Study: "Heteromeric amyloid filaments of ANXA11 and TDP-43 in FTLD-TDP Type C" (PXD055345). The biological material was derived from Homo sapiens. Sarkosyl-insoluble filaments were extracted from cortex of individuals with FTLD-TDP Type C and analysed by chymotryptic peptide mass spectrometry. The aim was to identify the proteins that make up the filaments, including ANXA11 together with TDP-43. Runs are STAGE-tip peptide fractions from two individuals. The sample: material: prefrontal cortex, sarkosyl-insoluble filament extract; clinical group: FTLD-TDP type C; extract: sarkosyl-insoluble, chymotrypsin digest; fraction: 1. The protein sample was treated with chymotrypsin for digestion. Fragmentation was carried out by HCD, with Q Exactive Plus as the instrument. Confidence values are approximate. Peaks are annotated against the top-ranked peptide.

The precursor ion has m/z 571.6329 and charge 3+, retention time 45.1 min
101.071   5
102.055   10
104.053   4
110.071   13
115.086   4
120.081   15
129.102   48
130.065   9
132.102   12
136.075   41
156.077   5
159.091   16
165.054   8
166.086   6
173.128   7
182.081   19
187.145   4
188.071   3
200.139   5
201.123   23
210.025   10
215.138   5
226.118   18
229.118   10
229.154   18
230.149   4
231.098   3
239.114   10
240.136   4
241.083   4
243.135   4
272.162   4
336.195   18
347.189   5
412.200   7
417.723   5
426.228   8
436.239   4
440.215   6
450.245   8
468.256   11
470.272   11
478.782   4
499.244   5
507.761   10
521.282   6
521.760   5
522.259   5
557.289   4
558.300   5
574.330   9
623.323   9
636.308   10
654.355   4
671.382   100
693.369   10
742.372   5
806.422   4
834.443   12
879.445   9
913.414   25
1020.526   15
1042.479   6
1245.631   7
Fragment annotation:
132.102 → y1
347.189 → y3
574.330 → y5
671.382 → y6
336.195 → y6++
834.443 → y7
417.723 → y7++
1020.526 → y8
1245.631 → y10
623.323 → y10++
742.372 → y12++
806.422 → y13++
230.149 → b2
468.256 → b4
693.369 → b6
879.445 → b7
521.760 → b8++
201.123 → y2-H2O
654.355 → y6-NH3
450.245 → b4-H2O
226.118 → b4-NH3++
239.114 → int. TH
412.200 → int. PQW
101.071 → immonium Q
110.071 → immonium H
136.075 → immonium Y
159.091 → immonium W
522.259 → b8++ M+1
Best candidate: TKTHPQWYPARQSL - 99%
Mods: none | Molecular formula: C78H117N23O21 | Theoretical neutral mass: 1711.8794 Da | Precursor error: -1.5 ppm | Bonds covered: 9 of 13 | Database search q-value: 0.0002 | Organism: Homo sapiens | Neutral mass: 1711.877 Da | Residues the ladder does not order: T3-H4, P5-Q6, A10-R11, Q12-S13